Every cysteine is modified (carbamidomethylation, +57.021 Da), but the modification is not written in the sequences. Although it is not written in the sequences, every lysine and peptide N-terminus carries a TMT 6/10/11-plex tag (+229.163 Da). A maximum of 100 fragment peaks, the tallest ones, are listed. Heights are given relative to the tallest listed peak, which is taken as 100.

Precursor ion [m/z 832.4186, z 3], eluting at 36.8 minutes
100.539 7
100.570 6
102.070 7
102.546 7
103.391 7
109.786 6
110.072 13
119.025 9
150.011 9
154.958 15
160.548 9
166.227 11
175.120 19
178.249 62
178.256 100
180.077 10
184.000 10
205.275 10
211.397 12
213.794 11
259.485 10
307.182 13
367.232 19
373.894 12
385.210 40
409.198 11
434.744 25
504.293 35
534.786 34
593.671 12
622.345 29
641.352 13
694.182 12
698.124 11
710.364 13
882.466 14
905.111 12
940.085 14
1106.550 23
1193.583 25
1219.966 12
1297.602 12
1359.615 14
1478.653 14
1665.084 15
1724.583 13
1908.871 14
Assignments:
- 175.120: y1
- 622.345: y5
- 1106.550: y10
- 1193.583: y11
- 367.232: b1
- 504.293: b2
- 641.352: b3
- 385.210: b4(2+)
- 434.744: b5(2+)
- 534.786: b7(2+)
- 409.198: y3-NH3
- 110.072: Imm-H
Best hit: HHHQVAEAYSGGNQQPVNHR, probability 0.99
Formula: C103[13C]4H160N37[15N]O32
Monoisotopic mass: 2494.2165 Da
Precursor error: +7.0 ppm
Matched intensity: 35%
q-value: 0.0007
Source protein: Flagellar protein FliT (Dhaf_4162, B8FTS8)
Organism: Desulfitobacterium hafniense
Measured neutral mass: 2494.234 Da
Order not fixed by the main ion series: A6-E7, A8-Y9, G11-Q15, P16-H19

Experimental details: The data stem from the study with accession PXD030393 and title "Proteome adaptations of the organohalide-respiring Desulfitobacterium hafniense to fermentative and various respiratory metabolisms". Material from Desulfitobacterium hafniense DCB-2 was analysed. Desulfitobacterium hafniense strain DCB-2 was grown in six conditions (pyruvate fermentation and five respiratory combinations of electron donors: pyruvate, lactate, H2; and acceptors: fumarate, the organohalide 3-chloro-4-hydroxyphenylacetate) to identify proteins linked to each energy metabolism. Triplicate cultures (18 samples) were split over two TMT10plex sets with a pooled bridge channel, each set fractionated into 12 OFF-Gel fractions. enzyme=trypsin. Spectra from Orbitrap Fusion Lumos, fragmentation method HCD.